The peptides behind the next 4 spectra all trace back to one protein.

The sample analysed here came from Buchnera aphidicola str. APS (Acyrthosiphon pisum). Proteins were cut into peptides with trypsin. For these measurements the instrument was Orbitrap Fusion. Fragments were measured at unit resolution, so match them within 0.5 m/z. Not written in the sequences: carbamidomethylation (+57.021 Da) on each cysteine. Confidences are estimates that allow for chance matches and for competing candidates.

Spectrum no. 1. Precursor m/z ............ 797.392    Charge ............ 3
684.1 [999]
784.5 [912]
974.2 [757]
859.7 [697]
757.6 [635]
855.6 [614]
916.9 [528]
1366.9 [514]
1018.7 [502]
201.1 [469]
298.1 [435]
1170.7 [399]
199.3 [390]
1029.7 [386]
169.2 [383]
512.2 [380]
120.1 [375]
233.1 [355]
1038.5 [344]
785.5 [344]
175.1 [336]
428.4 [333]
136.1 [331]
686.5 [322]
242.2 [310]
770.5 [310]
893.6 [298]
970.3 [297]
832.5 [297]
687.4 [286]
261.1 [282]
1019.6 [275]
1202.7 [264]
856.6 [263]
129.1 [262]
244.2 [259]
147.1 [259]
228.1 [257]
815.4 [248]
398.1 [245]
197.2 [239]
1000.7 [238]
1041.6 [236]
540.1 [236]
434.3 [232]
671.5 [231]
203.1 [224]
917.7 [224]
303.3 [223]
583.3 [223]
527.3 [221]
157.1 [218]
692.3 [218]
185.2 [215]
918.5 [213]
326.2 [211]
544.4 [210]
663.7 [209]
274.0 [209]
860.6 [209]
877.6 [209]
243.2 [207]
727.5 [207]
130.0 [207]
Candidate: DSIQNDGFFPVEADAPGVIDRK
How sure: 99%
Ions assigned:
y1 147.1
y2 303.3
y7 784.5
y8 855.6
y8(2+) 428.4
y10 1041.6
y11 1170.7
y13 1366.9
y13(2+) 684.1
y14(2+) 757.6
y16(2+) 859.7
y17(2+) 916.9
y18(2+) 974.2
b2 203.1
b8 877.6
y1-H2O 129.1
b2-H2O 185.2
b11-H2O 1202.7
a2 175.1
imm(F) 120.1
y7 M+1 785.5
y8 M+1 856.6

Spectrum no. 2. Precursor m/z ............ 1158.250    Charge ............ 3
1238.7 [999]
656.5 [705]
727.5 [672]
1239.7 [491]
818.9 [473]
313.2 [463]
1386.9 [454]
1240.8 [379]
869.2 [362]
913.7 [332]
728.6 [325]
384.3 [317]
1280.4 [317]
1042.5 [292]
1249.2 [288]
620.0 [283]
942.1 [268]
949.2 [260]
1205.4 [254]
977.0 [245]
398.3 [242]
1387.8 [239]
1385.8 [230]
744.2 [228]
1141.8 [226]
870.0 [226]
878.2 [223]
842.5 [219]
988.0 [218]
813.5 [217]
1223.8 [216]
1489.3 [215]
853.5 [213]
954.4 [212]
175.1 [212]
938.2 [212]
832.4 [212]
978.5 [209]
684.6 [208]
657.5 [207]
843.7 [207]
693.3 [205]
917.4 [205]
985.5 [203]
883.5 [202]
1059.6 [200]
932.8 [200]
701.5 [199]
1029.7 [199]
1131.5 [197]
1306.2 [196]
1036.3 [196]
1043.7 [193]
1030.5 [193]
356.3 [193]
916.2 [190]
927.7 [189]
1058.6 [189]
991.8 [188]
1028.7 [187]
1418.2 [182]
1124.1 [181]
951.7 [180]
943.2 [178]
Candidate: VVNALGFPIDGKDSIQNDGFFPVEADAPGVIDR
How sure: 99%
Ions assigned:
y1 175.1
y6 656.5
y7 727.5
y8 842.5
y9 913.7
y10 1042.5
y12 1238.7
y12(2+) 620.0
y13 1385.8
y21(2+) 1131.5
y26(2+) 1386.9
b3 313.2
b4 384.3
b7 701.5
a4 356.3
y6 M+1 657.5
y7 M+1 728.6
y10 M+1 1043.7
y12 M+1 1239.7

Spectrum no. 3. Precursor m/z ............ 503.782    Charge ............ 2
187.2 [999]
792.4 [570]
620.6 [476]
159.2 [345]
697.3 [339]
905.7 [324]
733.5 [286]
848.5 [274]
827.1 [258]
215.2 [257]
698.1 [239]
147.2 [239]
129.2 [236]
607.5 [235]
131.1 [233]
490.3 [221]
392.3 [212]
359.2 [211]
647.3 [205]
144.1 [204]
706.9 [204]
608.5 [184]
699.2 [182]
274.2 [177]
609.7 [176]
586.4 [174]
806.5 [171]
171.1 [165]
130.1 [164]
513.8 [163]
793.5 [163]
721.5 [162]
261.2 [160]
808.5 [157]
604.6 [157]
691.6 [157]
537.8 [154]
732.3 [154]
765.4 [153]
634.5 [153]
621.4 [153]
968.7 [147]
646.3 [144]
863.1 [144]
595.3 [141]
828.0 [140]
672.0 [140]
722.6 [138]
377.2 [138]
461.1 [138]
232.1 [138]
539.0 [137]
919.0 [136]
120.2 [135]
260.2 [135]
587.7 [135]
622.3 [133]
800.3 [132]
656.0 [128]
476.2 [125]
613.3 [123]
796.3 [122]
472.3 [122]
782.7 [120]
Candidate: TGDFNIVIK
How sure: 99%
Ions assigned:
y1 147.2
y2 260.2
y3 359.2
y4 472.3
y5 586.4
y6 733.5
y7 848.5
y8 905.7
b2 159.2
b3 274.2
y1-H2O 129.2
a2 131.1
imm(F) 120.2

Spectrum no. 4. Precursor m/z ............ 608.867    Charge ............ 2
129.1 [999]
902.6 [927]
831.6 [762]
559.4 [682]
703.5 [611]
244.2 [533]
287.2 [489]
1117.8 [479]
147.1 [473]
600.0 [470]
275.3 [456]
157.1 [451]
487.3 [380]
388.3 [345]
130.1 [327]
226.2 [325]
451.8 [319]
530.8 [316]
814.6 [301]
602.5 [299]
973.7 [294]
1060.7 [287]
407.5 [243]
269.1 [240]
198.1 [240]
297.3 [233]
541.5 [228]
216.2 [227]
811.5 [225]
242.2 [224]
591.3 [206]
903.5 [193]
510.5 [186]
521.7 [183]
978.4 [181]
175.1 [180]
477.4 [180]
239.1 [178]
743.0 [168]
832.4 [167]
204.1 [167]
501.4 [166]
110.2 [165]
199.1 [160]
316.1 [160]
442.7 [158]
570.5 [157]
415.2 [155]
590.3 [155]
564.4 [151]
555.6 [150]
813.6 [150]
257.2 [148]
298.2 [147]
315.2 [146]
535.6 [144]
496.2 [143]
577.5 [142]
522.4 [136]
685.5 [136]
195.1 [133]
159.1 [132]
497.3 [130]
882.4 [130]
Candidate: VGSAAQTTIIKK
How sure: 99%
Ions assigned:
y1 147.1
y2 275.3
y3 388.3
y4 501.4
y5 602.5
y6 703.5
y7 831.6
y8 902.6
y8(2+) 451.8
y9 973.7
y9(2+) 487.3
y10 1060.7
y10(2+) 530.8
y11 1117.8
y11(2+) 559.4
b2 157.1
b3 244.2
b4 315.2
y2-H2O 257.2
y6-H2O 685.5
y7-H2O 813.6
b3-H2O 226.2
b4-H2O 297.3
b6-H2O 496.2
b9-H2O 811.5
a2 129.1
a3 216.2
a4 287.2
precursor-H2O(2+) 600.0
y7 M+1 832.4
y8 M+1 903.5

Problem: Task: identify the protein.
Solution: ATP synthase subunit alpha (atpA, P57122).

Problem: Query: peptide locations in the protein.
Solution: VVNALGFPIDGKDSIQNDGFFPVEADAPGVIDR (107-139), DSIQNDGFFPVEADAPGVIDRK (119-140), VGSAAQTTIIKK (377-388), TGDFNIVIK (489-497).

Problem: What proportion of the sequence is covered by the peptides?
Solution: Of the 512 residues in the protein, the peptides cover 55, or 11%.